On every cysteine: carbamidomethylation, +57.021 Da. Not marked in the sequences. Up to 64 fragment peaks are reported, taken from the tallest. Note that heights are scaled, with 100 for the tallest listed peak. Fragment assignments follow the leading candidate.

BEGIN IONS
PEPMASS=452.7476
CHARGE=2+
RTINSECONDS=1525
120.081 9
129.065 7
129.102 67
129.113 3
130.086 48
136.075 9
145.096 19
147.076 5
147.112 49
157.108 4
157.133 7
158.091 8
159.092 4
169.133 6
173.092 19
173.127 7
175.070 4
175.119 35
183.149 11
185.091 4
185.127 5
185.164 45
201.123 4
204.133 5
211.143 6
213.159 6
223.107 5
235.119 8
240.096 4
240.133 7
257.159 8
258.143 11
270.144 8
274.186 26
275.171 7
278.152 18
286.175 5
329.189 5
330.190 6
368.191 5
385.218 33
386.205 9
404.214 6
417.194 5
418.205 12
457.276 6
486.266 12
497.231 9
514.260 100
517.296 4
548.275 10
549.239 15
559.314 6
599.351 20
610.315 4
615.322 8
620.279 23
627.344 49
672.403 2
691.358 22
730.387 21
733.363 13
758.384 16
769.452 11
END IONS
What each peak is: 147.112 y1 +K; 278.152 y2 +M; 385.218 b3 +RID; 514.260 b4 +E; 627.344 b5 +I; 758.384 b6 +M; 129.102 y1-H2O; 130.086 y1-NH3; 368.191 b3-NH3; 497.231 b4-NH3; 610.315 b5-NH3; 129.113 a1; 486.266 a4; 599.351 a5; 730.387 a6
Hits:
1. RIDEIMK	probable, 90%
PTMs: none | Monoisotopic mass: 903.4848 Da | Measured neutral mass: 903.481 Da | Order not fixed by the main ion series: R1-D3

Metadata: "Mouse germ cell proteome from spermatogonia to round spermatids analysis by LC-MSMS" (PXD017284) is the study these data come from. The sample was sourced from Mus musculus. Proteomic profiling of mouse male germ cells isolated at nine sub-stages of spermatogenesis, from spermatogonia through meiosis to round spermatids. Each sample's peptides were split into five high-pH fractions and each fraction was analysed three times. Conditions of this sample: material: male germ cells; fraction: fraction 2. The peptides come from proteins digested with trypsin. The fragmentation method was HCD, and the measurements were made on Q Exactive HF.